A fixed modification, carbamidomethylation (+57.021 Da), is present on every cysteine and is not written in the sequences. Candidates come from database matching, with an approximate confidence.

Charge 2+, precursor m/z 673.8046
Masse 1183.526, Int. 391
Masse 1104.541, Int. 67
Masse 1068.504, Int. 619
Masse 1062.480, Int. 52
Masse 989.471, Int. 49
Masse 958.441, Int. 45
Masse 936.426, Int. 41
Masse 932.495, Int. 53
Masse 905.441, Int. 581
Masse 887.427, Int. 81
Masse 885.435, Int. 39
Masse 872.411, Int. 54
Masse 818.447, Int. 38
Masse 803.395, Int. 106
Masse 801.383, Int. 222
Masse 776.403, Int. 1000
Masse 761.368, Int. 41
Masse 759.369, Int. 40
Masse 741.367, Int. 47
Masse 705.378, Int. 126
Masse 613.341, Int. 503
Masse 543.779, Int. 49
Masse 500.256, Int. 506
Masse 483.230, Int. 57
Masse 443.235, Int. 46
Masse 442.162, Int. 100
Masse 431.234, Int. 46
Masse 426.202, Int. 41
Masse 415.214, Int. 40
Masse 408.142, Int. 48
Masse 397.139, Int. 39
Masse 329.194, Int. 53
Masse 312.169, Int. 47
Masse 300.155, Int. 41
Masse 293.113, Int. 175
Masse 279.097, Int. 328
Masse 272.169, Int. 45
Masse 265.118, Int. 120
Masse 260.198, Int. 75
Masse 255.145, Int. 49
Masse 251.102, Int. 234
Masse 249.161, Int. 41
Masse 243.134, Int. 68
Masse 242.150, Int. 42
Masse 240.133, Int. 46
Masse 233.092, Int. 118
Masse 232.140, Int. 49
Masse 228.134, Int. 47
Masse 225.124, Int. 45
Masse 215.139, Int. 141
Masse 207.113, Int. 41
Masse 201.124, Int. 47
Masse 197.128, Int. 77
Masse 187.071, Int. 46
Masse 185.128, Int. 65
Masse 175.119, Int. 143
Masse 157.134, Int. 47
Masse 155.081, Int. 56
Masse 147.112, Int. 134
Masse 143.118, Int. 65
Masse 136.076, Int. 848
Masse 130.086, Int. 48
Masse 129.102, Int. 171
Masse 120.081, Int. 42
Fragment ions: 175.119 y1; 272.169 y2; 329.194 y3; 443.235 y4; 500.256 y5; 613.341 y6; 776.403 y7; 905.441 y8; 1068.504 y9; 1183.526 y10; 279.097 b2; 442.162 b3; 255.145 y2-NH3; 312.169 y3-NH3; 426.202 y4-NH3; 483.230 y5-NH3; 759.369 y7-NH3; 887.427 y8-H2O; 251.102 a2; 155.081 internal-GP; 265.118 internal-YE-CO; 293.113 internal-YE; 408.142 internal-DYE; 136.076 imm(Y)
Peptide: YDYEYLGNGPR
Reliability: 0.99
PTMs: none
Elemental formula: C61H83N15O20
Calculated mass: 1345.5939 Da
Mass error: +0.6 ppm
Explained intensity: 70%
Bond coverage: 10 of 10
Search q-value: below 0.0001
Neutral mass: 1345.595 Da
Order taken from the database: none

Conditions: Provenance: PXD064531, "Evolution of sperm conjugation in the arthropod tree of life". The sample: organism: Cuerna striata; material: spermatostyles (pooled from several males); extract: SDS-PAGE gel slice, in-gel tryptic digest; fraction: gel slice 2. Digestion of the proteins employed trypsin. The spectra were recorded on Orbitrap Fusion Lumos.